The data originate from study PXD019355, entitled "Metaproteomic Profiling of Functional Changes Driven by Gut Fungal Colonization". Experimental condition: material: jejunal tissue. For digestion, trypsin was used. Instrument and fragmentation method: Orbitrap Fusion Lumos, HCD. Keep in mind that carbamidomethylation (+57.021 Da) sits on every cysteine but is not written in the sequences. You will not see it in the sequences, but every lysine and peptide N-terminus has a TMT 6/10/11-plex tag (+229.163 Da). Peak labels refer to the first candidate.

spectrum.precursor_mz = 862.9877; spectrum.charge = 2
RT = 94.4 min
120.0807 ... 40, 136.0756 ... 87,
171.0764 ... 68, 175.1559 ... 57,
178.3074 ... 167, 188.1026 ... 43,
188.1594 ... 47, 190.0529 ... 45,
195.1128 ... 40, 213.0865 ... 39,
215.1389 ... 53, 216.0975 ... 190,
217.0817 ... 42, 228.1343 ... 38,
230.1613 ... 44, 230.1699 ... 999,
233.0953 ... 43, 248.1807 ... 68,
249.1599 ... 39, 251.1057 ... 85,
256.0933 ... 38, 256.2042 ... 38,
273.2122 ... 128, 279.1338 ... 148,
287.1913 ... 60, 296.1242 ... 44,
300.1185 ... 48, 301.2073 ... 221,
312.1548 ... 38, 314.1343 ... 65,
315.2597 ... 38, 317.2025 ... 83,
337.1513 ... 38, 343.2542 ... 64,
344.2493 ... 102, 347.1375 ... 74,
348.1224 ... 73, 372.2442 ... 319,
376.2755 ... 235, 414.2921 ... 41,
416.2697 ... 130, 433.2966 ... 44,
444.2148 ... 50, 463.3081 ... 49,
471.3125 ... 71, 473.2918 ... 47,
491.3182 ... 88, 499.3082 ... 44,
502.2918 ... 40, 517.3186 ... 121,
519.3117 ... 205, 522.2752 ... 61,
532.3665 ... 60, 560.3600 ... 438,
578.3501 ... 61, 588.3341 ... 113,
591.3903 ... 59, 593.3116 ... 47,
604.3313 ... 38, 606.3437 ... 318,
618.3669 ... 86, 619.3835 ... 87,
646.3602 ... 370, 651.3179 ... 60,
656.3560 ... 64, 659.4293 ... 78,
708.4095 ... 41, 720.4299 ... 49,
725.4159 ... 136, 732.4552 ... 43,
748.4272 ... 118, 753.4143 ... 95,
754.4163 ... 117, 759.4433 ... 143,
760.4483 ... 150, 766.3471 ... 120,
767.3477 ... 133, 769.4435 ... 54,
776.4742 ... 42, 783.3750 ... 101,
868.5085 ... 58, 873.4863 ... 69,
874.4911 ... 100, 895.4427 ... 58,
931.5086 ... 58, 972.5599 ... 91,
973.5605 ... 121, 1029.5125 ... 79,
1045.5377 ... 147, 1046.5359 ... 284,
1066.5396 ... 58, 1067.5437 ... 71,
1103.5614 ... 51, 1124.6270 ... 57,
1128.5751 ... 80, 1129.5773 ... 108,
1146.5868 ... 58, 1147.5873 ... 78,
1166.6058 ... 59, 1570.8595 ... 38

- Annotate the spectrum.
  376.2755 [y1 +K], 463.3081 [y2 +S], 560.3600 [y3 +P], 659.4293 [y4 +V], 972.5599 [y7 +PSE], 301.2073 [b1 +A], 372.2442 [b2 +A], 519.3117 [b3 +F], 606.3437 [b4 +S], 753.4143 [b5 +F], 1066.5396 [b8 +PSE], 588.3341 [b4-H2O], 1147.5873 [b9-H2O], 273.2122 [a1], 344.2493 [a2], 491.3182 [a3], 578.3501 [a4], 725.4159 [a5], 296.1242 [int PSE-H2O], 314.1343 [int PSE], 120.0807 [imm. F], 230.1699 [cleaved tag], 1067.5437 [b8 isotope]

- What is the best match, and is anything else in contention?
  AAFSFPSEVPSK (almost certain, 99%)

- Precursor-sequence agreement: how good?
  Computed m/z 862.9848, giving +3.3 ppm error.